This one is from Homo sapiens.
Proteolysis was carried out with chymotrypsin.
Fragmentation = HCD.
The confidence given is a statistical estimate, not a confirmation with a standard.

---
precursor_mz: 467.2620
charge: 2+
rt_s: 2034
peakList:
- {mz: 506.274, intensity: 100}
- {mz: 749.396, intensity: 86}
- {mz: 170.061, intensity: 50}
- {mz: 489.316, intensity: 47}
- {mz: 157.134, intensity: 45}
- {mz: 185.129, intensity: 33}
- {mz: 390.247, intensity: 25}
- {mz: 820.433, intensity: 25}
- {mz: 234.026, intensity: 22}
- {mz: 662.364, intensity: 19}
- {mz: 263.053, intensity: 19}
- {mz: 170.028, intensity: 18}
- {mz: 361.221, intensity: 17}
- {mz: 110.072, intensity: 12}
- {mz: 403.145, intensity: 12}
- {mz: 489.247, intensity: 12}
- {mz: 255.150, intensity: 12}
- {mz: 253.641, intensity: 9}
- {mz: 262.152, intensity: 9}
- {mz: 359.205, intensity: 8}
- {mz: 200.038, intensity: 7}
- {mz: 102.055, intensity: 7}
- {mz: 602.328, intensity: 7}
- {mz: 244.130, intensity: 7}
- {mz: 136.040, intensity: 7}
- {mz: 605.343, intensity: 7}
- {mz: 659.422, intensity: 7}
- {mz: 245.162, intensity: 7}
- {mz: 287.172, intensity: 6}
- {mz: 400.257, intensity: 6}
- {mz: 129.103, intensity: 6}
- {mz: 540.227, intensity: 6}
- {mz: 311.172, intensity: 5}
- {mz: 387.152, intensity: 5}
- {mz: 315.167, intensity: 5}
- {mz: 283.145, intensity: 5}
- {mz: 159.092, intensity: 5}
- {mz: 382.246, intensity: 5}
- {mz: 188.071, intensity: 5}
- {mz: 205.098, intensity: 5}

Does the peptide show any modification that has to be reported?
Modifications to report: none.

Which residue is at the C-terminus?
Phenylalanine [F].

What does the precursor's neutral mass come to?
First m/z − 1.00728, then × 2: 932.509 Da.

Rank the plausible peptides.
LASGVPSRF
Reliability: confident

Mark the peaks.
a(2) (157.134), b(2) (185.129), internal-SGV (244.130), y(4)++ (253.641), b(4)-H2O (311.172), internal-ASGV (315.167), y(4)-NH3 (489.247), y(4) (506.274), y(5) (605.343), y(6) (662.364), y(7) (749.396), y(8) (820.433)